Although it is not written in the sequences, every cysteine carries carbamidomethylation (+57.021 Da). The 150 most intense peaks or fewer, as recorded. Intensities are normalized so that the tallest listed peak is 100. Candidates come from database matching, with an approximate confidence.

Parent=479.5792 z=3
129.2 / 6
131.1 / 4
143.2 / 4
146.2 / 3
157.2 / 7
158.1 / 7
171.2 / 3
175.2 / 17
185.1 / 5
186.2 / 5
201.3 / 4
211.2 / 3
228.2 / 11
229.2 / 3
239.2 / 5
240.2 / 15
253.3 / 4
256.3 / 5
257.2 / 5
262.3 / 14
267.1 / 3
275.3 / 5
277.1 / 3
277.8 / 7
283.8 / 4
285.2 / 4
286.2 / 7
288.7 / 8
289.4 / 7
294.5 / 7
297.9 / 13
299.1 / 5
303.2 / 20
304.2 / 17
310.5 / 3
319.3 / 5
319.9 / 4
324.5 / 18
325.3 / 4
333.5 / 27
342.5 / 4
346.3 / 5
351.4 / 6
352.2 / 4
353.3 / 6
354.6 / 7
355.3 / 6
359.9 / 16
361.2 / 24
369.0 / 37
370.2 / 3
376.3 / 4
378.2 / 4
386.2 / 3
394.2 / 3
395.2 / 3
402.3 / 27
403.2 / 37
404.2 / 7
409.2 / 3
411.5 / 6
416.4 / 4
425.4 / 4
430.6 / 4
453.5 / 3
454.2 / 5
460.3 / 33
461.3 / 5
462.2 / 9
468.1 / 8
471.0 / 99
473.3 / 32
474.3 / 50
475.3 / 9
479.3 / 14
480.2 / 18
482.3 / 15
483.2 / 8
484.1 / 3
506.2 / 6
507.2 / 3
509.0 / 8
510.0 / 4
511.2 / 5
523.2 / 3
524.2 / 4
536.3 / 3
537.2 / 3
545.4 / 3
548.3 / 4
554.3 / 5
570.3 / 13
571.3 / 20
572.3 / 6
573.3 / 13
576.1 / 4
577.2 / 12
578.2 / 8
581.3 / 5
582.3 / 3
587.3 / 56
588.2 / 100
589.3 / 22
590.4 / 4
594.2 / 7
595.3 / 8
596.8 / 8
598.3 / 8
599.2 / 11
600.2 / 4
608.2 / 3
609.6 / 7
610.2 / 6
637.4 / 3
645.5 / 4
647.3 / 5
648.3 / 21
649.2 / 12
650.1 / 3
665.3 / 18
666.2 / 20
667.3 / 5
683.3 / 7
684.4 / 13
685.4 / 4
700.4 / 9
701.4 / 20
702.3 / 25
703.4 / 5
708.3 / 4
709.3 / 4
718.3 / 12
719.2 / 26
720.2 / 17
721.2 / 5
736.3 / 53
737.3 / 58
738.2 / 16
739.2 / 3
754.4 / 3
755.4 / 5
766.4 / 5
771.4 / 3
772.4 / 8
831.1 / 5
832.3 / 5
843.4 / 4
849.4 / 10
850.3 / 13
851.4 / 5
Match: QQHEAAALNAVQ(+0.98)R (confidence 75%); QQHEAAALN(+0.98)AVQR (confidence 15%)
Too few site-determining ions to place the modification firmly.
Precursor neutral mass: 1435.716 Da
Explained peaks, taking the likeliest candidate: 175.2 y1, 403.2 y3, 474.3 y4, 588.2 y5, 701.4 y6, 772.4 y7, 843.4 y8, 394.2 b3, 523.2 b4, 262.3 b4++, 594.2 b5, 297.9 b5++, 665.3 b6, 736.3 b7, 369.0 b7++, 849.4 b8, 482.3 b9++, 570.3 y5-H2O, 571.3 y5-NH3, 684.4 y6-NH3, 577.2 b5-NH3, 718.3 b7-H2O, 404.2 y3 isotope, 475.3 y4 isotope, 572.3 y5-NH3 isotope, 589.3 y5 isotope, 685.4 y6-NH3 isotope

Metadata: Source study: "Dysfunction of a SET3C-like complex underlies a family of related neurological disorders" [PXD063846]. The sample analysed here came from Mus musculus. The sample: material: cells; treatment: bait: wild-type EGFP-ANKRD11. Proteins were cut into peptides with trypsin. Ions fragmented via HCD. Low-resolution MS/MS; allow 0.5 m/z on fragment masses.